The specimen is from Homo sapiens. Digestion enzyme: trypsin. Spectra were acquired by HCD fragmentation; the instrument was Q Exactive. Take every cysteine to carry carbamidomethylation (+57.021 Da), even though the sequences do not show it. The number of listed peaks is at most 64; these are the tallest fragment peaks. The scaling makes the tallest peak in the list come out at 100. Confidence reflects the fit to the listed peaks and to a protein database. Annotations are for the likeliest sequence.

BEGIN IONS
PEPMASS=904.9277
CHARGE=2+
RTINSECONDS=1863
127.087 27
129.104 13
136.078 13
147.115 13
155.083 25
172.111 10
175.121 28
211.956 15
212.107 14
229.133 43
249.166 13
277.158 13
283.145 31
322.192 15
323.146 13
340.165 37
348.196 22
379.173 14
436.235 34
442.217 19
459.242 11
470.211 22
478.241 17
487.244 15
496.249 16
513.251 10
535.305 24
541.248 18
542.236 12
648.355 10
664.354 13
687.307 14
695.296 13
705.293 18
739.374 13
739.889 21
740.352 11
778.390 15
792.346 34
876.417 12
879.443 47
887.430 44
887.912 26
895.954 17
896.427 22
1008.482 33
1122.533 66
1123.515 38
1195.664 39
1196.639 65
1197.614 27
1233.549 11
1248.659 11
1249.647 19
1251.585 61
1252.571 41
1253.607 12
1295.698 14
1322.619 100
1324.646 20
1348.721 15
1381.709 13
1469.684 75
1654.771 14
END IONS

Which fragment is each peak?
{"175.121": "y1", "322.192": "y2", "436.235": "y3", "535.305": "y4", "664.354": "y5", "778.390": "y6", "879.443": "y7", "1008.482": "y8", "1122.533": "y9", "1251.585": "y10", "1322.619": "y11", "1469.684": "y12", "1654.771": "y14", "876.417": "y15(2+)", "155.083": "b2", "212.107": "b3", "340.165": "b4", "487.244": "b5", "687.307": "b7", "1233.549": "y10-18", "470.211": "b5-17", "541.248": "b6-17", "127.087": "a2", "459.242": "a5", "896.427": "parent-17(2+)", "283.145": "internal-PGQ"}

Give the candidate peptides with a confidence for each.
#1 GPGQFAENETNEVNFR | 0.99

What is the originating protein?
Elongin-C (ELOC, Q15369), residues 48 to 63.